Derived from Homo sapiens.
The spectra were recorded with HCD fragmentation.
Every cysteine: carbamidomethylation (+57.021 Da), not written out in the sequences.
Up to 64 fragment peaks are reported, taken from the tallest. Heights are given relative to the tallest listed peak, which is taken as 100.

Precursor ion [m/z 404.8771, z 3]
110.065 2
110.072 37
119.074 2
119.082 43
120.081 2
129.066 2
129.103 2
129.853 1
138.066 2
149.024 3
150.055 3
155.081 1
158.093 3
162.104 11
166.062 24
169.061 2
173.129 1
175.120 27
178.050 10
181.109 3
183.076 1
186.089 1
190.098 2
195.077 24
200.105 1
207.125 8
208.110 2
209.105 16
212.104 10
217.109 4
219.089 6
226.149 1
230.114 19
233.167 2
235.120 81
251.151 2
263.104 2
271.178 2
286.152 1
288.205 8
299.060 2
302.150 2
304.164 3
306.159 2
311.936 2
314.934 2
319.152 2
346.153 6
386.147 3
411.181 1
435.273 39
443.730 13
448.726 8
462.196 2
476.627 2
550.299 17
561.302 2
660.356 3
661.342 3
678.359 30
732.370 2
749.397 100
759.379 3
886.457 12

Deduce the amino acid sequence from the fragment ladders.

The precursor's neutral mass is 1211.609 Da, given m/z 404.8771 and charge 3+.

Starting from water plus a proton (19.018), the y series reads from the C-terminus:
y1 175.120: +156.102 = R
y2 288.205: +113.085 = L/I
y3 435.273: +147.068 = F
y4 550.299: +115.026 = D
y5 678.359: +128.060 = Q
y6 749.397: +71.038 = A
y7 886.457: +137.060 = H
From: last y ion; to: whole peptide (MH+); difference: 326.16 = an unresolved gap

What the steps support is (326.16 Da)HAQDFLR; they leave the rest open. Leu and Ile weigh the same, so both are written L.

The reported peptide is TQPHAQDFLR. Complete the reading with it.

326.16: TQP, 326.159 by calculation
The whole peptide comes to 1211.605 Da, against 1211.609 measured.

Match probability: 0.99
Identified fragments: 175.120 y1; 288.205 y2; 435.273 y3; 550.299 y4; 678.359 y5; 749.397 y6; 886.457 y7; 443.730 y7^2+; 230.114 b2; 158.093 y1-17; 271.178 y2-17; 732.370 y6-17; 212.104 b2-18; 181.109 int(HA-28); 200.105 int(AQ); 207.125 int(PH-28); 209.105 int(HA); 235.120 int(PH); 263.104 int(DF); 306.159 int(PHA); 462.196 int(AQDF); 110.072 imm H; 120.081 imm F